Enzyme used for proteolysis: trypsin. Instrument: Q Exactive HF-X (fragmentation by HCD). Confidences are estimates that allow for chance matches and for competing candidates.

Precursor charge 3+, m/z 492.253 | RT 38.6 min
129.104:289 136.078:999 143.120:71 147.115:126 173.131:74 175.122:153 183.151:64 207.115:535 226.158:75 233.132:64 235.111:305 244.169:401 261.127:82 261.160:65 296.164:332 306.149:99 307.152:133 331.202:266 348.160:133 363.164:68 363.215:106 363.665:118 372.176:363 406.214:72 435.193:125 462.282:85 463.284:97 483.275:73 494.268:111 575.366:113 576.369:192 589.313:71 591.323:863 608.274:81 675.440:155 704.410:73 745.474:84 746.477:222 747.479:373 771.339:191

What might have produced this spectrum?
YDKNSYLPYSPK
Assignment confidence: 99%
Also possible: none

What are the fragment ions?
136.078 (imm. Y), 591.323 (y5), 244.169 (y2), 296.164 (y5 2+), 129.104 (y1-H2O), 331.202 (y3), 771.339 (b6), 348.160 (internal PYS), 147.115 (y1), 494.268 (y4), 261.127 (b4 2+), 608.274 (b5), 226.158 (y2-H2O), 704.410 (y6)

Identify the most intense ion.
The signal at m/z 136.078 corresponds to imm. Y, namely the immonium ion of tyrosine.